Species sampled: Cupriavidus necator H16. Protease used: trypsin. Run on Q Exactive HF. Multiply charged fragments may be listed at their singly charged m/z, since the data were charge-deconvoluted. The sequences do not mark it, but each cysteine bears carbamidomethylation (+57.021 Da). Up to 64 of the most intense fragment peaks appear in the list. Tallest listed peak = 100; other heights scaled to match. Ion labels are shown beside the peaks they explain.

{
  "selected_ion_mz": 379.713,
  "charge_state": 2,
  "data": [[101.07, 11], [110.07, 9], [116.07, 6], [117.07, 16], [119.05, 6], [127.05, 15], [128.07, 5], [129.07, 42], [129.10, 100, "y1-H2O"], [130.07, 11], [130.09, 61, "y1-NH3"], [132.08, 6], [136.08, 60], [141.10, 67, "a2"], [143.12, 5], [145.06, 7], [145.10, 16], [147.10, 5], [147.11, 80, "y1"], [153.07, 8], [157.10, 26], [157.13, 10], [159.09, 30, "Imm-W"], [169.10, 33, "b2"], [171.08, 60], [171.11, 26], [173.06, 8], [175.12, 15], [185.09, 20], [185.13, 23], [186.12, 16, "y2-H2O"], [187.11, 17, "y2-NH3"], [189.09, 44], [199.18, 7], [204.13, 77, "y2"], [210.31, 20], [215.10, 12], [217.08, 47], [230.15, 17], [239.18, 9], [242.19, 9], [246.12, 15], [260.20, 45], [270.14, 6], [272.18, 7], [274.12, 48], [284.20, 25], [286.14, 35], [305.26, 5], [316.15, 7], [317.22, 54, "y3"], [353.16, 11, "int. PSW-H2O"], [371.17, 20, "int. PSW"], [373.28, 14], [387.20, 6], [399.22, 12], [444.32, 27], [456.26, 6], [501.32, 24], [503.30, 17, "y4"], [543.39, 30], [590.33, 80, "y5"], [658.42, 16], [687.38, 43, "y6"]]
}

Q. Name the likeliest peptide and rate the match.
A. APSWLGK, probability 0.99

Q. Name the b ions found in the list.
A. b2.